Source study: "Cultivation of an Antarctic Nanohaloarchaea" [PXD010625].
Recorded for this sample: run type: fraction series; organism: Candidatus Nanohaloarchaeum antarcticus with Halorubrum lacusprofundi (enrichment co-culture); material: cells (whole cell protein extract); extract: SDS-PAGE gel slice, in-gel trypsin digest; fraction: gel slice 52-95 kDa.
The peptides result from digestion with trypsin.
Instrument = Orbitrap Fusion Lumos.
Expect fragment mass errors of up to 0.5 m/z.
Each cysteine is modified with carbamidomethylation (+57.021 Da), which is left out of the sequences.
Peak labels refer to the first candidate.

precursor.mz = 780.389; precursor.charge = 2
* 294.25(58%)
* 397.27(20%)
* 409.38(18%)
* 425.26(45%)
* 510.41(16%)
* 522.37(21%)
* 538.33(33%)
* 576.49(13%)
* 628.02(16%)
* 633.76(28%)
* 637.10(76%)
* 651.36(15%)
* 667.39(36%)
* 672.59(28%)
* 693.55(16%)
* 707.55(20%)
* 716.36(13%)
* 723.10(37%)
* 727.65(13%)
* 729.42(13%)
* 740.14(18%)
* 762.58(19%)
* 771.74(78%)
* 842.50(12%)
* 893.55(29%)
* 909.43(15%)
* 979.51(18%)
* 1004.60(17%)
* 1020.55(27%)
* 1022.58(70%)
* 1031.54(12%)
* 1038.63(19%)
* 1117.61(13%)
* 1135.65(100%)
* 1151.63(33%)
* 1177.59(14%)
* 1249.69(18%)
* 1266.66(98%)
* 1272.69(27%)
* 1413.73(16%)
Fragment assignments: 294.25 y2; 409.38 y3; 522.37 y4; 651.36 y5; 893.55 y7; 1022.58 y8; 1135.65 y9; 1272.69 y10; 637.10 y10^2; 672.59 y11^2; 723.10 y12^2; 425.26 b4; 538.33 b5; 667.39 b6; 909.43 b8; 1038.63 b9; 1151.63 b10; 576.49 b10^2; 1266.66 b11; 1413.73 b12; 707.55 b12^2; 1004.60 y8-18; 1117.61 y9-18; 628.02 y10-18^2; 1020.55 b9-18; 1249.69 b11-17; 397.27 a4; 510.41 a5; 771.74 precursor-18^2
Assignment: DTAHLENKELDFK, firm
Mods: none
Chemical formula: C68H106N18O24
Calculated monoisotopic mass: 1558.7627 Da
Bond coverage: 11 of 12
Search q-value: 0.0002
Observed mass: 1558.763 Da